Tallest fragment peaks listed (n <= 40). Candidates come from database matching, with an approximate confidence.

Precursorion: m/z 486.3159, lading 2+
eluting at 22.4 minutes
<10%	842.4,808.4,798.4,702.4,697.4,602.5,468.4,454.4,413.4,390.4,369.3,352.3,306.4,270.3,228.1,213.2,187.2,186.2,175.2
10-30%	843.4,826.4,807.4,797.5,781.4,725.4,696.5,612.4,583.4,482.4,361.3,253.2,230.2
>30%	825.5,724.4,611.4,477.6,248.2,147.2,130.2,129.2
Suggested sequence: LRVIELTK - 0.99
Theoretical neutral mass: 970.6175 Da
Explained intensity: 80%
Cleavages seen: 6 of 7
Precursor neutral mass: 970.617 Da
Residues the ladder does not order: L1-R2
Fragment matches: 129.2 (y1-18); 147.2 (y1); 230.2 (y2-18); 248.2 (y2); 253.2 (b2-17); 270.3 (b2); 352.3 (b3-17); 361.3 (y3); 369.3 (b3); 413.4 (b7^2); 454.4 (a4); 477.6 (prec-18^2); 482.4 (b4); 583.4 (a5); 611.4 (b5); 612.4 (b5 13C); 696.5 (a6); 702.4 (y6); 724.4 (b6); 725.4 (b6 13C); 797.5 (a7); 807.4 (b7-18); 825.5 (b7); 826.4 (b7 13C)

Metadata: Protease: trypsin. Acquisition: HCD on Orbitrap Fusion. Fragment masses are of low resolution, good to about 0.5 m/z.